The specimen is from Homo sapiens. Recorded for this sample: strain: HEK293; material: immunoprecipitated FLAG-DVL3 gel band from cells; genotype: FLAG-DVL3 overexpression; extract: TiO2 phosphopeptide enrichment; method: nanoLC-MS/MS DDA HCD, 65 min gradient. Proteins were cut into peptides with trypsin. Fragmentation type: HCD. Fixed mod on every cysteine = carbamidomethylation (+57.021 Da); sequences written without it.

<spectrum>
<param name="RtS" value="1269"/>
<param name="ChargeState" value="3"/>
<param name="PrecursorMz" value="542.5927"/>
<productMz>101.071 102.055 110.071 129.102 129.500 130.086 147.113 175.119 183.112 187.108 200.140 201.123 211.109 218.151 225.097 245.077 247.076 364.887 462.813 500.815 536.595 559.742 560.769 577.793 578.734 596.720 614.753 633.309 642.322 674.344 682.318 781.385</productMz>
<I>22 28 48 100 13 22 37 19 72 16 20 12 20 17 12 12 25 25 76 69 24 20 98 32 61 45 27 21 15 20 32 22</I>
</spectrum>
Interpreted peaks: no ion series assigned
Leading candidate: no reliable match